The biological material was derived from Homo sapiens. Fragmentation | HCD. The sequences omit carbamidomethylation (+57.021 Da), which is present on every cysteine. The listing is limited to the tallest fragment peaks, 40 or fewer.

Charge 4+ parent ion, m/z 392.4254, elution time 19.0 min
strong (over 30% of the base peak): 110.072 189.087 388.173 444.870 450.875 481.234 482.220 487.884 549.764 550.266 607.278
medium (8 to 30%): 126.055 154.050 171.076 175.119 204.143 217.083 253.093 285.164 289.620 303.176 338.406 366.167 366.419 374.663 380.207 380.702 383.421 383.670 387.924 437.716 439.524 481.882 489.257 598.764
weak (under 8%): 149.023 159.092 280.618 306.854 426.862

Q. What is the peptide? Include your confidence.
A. SEHN[Deamidated]HSDRNWQR (confidence 0.99)

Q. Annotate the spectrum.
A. 110.072 = Imm-H, 159.092 = Imm-W, 175.119 = y1, 189.087 = a2, 217.083 = b2, 253.093 = int HN[Deamidated], 303.176 = y2, 338.406 = y10++++, 380.207 = y5++, 387.924 = parent-H2O++++, 388.173 = parent-NH3++++, 437.716 = y6++, 450.875 = y10+++, 481.234 = y7++, 489.257 = y3, 549.764 = y8++, 550.266 = y8++ iso1, 598.764 = y9-NH3++, 607.278 = y9++